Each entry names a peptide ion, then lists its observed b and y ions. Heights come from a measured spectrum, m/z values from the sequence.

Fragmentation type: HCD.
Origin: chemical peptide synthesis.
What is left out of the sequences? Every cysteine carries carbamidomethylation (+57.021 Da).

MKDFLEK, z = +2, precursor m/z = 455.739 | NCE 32
147.113 350 y1
260.143 90 b2
276.155 290 y2
375.170 80 b3
389.239 170 y3
390.219 220 y6^2+
522.238 30 b4
536.308 260 y4
635.322 40 b5
651.335 999 y5
764.365 30 b6
779.430 639 y6

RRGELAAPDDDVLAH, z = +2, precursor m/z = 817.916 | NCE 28
156.077 679 y1
227.114 340 y2
313.210 90 b2
340.198 130 y3
370.231 20 b3
439.266 500 y4
483.759 130 b9^2+
499.274 60 b4
541.273 190 b10^2+
554.293 559 y5
598.786 569 b11^2+
612.358 20 b5
648.321 160 b12^2+
669.320 440 y6
683.395 40 b6
704.863 460 b13^2+
739.865 30 y14^2+
740.381 999 b14^2+
754.432 110 b7
881.400 140 y8
952.437 50 y9
966.512 420 b9
1023.474 30 y10
1081.538 360 b10
1136.558 40 y11
1196.565 210 b11
1295.634 30 b12
1322.622 30 y13
1408.718 50 b13

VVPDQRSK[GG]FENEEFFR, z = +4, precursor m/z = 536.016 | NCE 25
199.144 90 b2
322.187 10 y2
469.256 40 y3
577.613 20 y12^3+
598.298 40 y4
648.306 999 y14^3+
681.329 20 y15^3+
727.341 20 y5
841.384 20 y6
865.916 20 y12^2+
923.429 30 y13^2+
970.427 10 y7

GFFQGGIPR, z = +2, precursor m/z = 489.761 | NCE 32
175.119 50 y1
205.097 160 b2
272.172 260 y2
314.182 20 y6^2+
352.166 50 b3
385.256 20 y3
387.716 30 y7^2+
442.277 120 y4
499.299 999 y5
627.357 420 y6
774.426 240 y7